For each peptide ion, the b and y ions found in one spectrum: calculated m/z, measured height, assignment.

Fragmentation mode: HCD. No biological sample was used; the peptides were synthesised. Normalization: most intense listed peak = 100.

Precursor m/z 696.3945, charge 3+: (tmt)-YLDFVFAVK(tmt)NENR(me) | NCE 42
• 189.1346	50 (y1)
• 303.1775	56 (y2)
• 393.2336	57 (b1)
• 432.2201	4 (y3)
• 452.2641	5 (y5^2+)
• 501.7983	4 (y6^2+)
• 506.3176	18 (b2)
• 537.3169	6 (y7^2+)
• 546.2631	11 (y4)
• 610.8511	10 (y8^2+)
• 621.3445	100 (b3)
• 660.3853	4 (y9^2+)
• 733.9195	11 (y10^2+)
• 768.4130	43 (b4)
• 771.4603	5 (b9^2+)
• 791.4330	6 (y11^2+)
• 828.4817	3 (b10^2+)
• 847.9750	5 (y12^2+)
• 867.4814	28 (b5)
• 893.0030	2 (b11^2+)
• 903.5209	9 (y5)
• 950.0245	2 (b12^2+)
• 1002.5894	4 (y6)
• 1014.5498	10 (b6)
• 1073.6265	8 (y7)
• 1085.5869	10 (b7)
• 1184.6553	4 (b8)
• 1220.6949	12 (y8)
• 1319.7633	4 (y9)
• 1466.8317	2 (y10)
• 1581.8586	1 (y11)

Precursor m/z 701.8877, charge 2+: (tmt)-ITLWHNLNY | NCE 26
• 296.1241	7 (y2)
• 343.2543	3 (b1)
• 409.2082	2 (y3)
• 440.7657	24 (b5^2+)
• 444.3019	3 (b2)
• 497.7872	100 (b6^2+)
• 523.2511	4 (y4)
• 554.3292	66 (b7^2+)
• 557.3860	13 (b3)
• 611.3507	68 (b8^2+)
• 660.3100	10 (y5)
• 743.4653	28 (b4)
• 846.3893	2 (y6)
• 880.5242	22 (b5)
• 994.5671	5 (b6)
• 1060.5210	1 (y8)
• 1107.6512	3 (b7)

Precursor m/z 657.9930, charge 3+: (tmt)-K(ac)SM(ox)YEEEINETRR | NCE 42
• 166.1137	2 (y2^2+)
• 175.1190	100 (y1)
• 216.6375	15 (y3^2+)
• 244.1575	3 (b2^2+)
• 281.1588	2 (y4^2+)
• 317.6752	2 (b3^2+)
• 331.2201	2 (y2)
• 338.1803	7 (y5^2+)
• 394.7223	20 (y6^2+)
• 400.2757	32 (b1)
• 432.2677	6 (y3)
• 459.2436	14 (y7^2+)
• 487.3078	26 (b2)
• 523.7649	10 (y8^2+)
• 561.3104	3 (y4)
• 634.3431	12 (b3)
• 669.8179	3 (y10^2+)
• 675.3533	6 (y5)
• 788.4373	4 (y6)
• 797.4065	4 (b4)
• 917.4799	2 (y7)
• 926.4491	3 (b5)
• 1046.5225	1 (y8)

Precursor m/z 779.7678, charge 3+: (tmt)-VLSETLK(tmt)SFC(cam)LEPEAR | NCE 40
• 175.1190	49 (y1)
• 246.1561	100 (y2)
• 329.2386	64 (b1)
• 375.1987	2 (y3)
• 442.3227	29 (b2)
• 472.2514	88 (y4)
• 529.3547	15 (b3)
• 601.2940	8 (y5)
• 615.3971	20 (b7^2+)
• 658.3973	25 (b4)
• 658.9131	16 (b8^2+)
• 714.3781	9 (y6)
• 732.4473	14 (b9^2+)
• 733.3871	7 (y10^2+)
• 759.4450	23 (b5)
• 789.9292	5 (y11^2+)
• 812.4626	27 (b10^2+)
• 840.4531	8 (y12^2+)
• 869.0047	11 (b11^2+)
• 872.5291	11 (b6)
• 874.4088	12 (y7)
• 904.9744	3 (y13^2+)
• 933.5260	21 (b12^2+)
• 948.4904	11 (y14^2+)
• 982.0524	2 (b13^2+)
• 1005.0324	15 (y15^2+)
• 1021.4772	11 (y8)
• 1046.5736	6 (b14^2+)
• 1082.0922	8 (b15^2+)
• 1108.5092	27 (y9)
• 1229.7870	1 (b7)
• 1465.7671	5 (y10)
• 1578.8511	3 (y11)
• 1679.8988	2 (y12)

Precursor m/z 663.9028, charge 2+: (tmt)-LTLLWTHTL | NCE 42
• 132.1019	2 (y1)
• 233.1496	7 (y2)
• 343.2543	28 (b1)
• 370.2085	10 (y3)
• 444.3019	53 (b2)
• 471.2562	1 (y4)
• 557.3860	94 (b3)
• 598.3555	1 (b8^2+)
• 670.4701	100 (b4)
• 856.5494	18 (b5)
• 957.5970	10 (b6)

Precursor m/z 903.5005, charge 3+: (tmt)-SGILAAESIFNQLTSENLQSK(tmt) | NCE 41
• 317.2022	6 (b1)
• 374.2237	14 (b2)
• 376.2757	43 (y1)
• 463.3078	64 (y2)
• 487.3078	50 (b3)
• 591.3663	45 (y3)
• 600.3918	74 (b4)
• 671.4290	100 (b5)
• 704.4504	21 (y4)
• 742.4661	59 (b6)
• 818.4933	25 (y5)
• 871.5087	53 (b7)
• 947.5359	11 (y6)
• 958.5406	63 (b8)
• 1034.5680	19 (y7)
• 1071.6248	13 (b9)
• 1135.6156	24 (y8)
• 1218.6931	8 (b10)
• 1248.6997	8 (y9)
• 1332.7361	5 (b11)

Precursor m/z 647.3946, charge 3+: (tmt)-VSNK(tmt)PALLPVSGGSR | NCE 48
• 175.1190	52 (y1)
• 262.1510	8 (y2)
• 319.1725	7 (y3)
• 329.2386	59 (b1)
• 330.1772	2 (y7^2+)
• 376.1939	21 (y4)
• 416.2707	31 (b2)
• 444.2894	72 (b4^2+)
• 463.2259	34 (y5)
• 492.8158	14 (b5^2+)
• 528.3343	100 (b6^2+)
• 530.3136	31 (b3)
• 562.2944	13 (y6)
• 584.8763	52 (b7^2+)
• 659.3471	80 (y7)
• 705.9351	2 (y12^2+)
• 772.4312	18 (y8)
• 806.4726	4 (y14^2+)
• 883.5325	2 (b14^2+)
• 885.5153	11 (y9)
• 887.5715	5 (b4)
• 956.5524	7 (y10)
• 984.6243	4 (b5)
• 1053.6051	43 (y11)
• 1168.7454	2 (b7)

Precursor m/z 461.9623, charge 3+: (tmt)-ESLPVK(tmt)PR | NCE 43
• 175.1190	100 (y1)
• 272.1717	30 (y2)
• 359.2128	40 (b1)
• 413.2790	24 (y5^2+)
• 446.2448	79 (b2)
• 513.3371	18 (y7^2+)
• 556.8576	15 (b6^2+)
• 559.3289	89 (b3)
• 629.4296	7 (y3)
• 656.3817	8 (b4)
• 728.4980	7 (y4)
• 755.4501	11 (b5)
• 825.5508	34 (y5)

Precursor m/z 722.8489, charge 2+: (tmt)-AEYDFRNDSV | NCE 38
• 118.0863	1 (y1)
• 205.1183	5 (y2)
• 301.2073	13 (b1)
• 430.2499	19 (b2)
• 506.2585	8 (b6^2+)
• 563.2800	4 (b7^2+)
• 590.2892	2 (y5)
• 593.3132	10 (b3)
• 620.7935	39 (b8^2+)
• 664.3094	5 (b9^2+)
• 708.3402	100 (b4)
• 737.3577	72 (y6)
• 852.3846	2 (y7)
• 855.4086	9 (b5)
• 1015.4479	5 (y8)
• 1144.4906	4 (y9)

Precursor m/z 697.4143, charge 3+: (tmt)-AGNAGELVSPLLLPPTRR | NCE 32
• 175.1190	42 (y1)
• 265.1639	3 (y4^2+)
• 301.2073	10 (b1)
• 313.6903	60 (y5^2+)
• 331.2201	2 (y2)
• 358.2288	2 (b2)
• 370.2323	15 (y6^2+)
• 426.7743	8 (y7^2+)
• 472.2717	8 (b3)
• 529.3205	8 (y4)
• 531.8428	45 (y9^2+)
• 543.3088	8 (b4)
• 575.3588	33 (y10^2+)
• 600.3303	8 (b5)
• 624.8929	5 (y11^2+)
• 626.3733	100 (y5)
• 681.4350	32 (y12^2+)
• 729.3729	82 (b6)
• 739.4573	17 (y6)
• 809.9856	5 (y15^2+)
• 842.4570	47 (b7)
• 852.5414	10 (y7)
• 867.0071	3 (y16^2+)
• 895.5178	10 (y17^2+)
• 941.5254	37 (b8)
• 958.5620	17 (b17^2+)
• 965.6255	3 (y8)
• 1028.5574	33 (b9)
• 1062.6782	12 (y9)
• 1149.7102	7 (y10)
• 1238.6942	7 (b11)
• 1351.7783	5 (b12)
• 1464.8623	7 (b13)

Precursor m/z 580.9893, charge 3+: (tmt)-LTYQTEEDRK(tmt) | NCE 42
• 266.6920	68 (y2^2+)
• 324.2055	32 (y3^2+)
• 343.2543	45 (b1)
• 376.2757	100 (y1)
• 388.7268	17 (y4^2+)
• 444.3019	58 (b2)
• 453.2481	9 (y5^2+)
• 503.7720	7 (y6^2+)
• 532.3768	11 (y2)
• 567.8013	8 (y7^2+)
• 607.3653	45 (b3)
• 647.4038	8 (y3)
• 649.3329	14 (y8^2+)
• 699.8568	30 (y9^2+)
• 735.4238	27 (b4)
• 836.4716	11 (b5)
• 965.5141	9 (b6)
• 1006.5367	18 (y6)
• 1209.5836	11 (b8)

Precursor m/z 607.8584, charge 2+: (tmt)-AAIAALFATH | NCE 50
• 156.0768	100 (y1)
• 257.1244	11 (y2)
• 301.2073	32 (b1)
• 328.1616	2 (y3)
• 372.2444	57 (b2)
• 485.3285	44 (b3)
• 556.3656	63 (b4)
• 627.4027	42 (b5)
• 740.4868	6 (b6)